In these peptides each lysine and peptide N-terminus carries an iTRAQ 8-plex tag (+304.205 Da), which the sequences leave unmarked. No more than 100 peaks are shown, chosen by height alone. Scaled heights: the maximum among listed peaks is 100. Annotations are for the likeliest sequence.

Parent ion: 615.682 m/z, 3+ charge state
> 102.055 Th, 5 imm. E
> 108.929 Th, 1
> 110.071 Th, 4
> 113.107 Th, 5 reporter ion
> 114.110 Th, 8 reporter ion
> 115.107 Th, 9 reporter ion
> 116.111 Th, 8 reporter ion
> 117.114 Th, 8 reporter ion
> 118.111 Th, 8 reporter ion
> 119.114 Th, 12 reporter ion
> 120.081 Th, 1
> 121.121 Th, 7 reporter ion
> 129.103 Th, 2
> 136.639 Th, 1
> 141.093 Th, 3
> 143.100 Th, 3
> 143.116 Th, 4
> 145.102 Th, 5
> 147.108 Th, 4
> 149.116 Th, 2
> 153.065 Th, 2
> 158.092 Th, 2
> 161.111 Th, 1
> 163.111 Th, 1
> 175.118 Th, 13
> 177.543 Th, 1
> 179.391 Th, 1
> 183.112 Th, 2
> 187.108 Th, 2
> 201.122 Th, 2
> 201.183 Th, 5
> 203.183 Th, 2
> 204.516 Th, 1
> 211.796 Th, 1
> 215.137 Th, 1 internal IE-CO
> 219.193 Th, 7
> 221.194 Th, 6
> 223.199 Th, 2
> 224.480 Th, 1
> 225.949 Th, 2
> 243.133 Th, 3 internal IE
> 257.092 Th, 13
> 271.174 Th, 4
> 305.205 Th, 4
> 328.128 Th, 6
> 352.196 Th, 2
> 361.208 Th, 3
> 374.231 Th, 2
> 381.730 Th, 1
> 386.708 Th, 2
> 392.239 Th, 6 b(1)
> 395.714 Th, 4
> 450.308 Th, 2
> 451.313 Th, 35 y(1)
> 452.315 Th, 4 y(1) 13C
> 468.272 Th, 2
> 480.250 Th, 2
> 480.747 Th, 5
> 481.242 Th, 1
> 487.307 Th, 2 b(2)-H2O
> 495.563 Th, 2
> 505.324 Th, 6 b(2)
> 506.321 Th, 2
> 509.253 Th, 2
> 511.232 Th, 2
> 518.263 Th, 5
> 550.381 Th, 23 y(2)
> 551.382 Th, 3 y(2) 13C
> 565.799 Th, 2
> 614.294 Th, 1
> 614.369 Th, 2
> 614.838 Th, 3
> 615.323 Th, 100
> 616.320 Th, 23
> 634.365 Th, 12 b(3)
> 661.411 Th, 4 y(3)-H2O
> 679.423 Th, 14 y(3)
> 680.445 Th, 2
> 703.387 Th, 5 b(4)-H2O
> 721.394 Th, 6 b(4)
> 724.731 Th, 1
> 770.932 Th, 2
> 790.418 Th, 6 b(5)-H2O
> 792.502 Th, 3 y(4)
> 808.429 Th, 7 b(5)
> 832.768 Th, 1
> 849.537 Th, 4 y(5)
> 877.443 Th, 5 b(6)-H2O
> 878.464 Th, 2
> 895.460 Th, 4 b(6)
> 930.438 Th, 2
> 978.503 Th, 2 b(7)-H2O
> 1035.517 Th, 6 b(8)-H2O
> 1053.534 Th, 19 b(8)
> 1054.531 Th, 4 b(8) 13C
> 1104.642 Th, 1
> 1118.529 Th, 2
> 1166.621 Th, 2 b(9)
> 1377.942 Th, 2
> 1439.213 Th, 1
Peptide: SIESSSTGLQ(+0.98)VK
Chance of being right: 0.99
PTMs: deamidation on Q10
Elemental formula: C65[13C]14H137N19[15N]2O28
Theoretical neutral mass: 1844.0352 Da
Bonds covered: 11 of 11
Protein: Uncharacterized protein (PTTT1_LOCUS25120, A0A8J9X2W2)
Protein's organism: Phaeodactylum tricornutum
Measured neutral mass: 1844.024 Da
Order not fixed by the main ion series: none

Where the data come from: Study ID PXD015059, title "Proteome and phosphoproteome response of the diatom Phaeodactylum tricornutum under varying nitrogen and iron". Derived from Phaeodactylum tricornutum. Sample conditions: material: cells. Enzymatic digestion was performed using trypsin. Instrument of acquisition: LTQ Orbitrap Velos.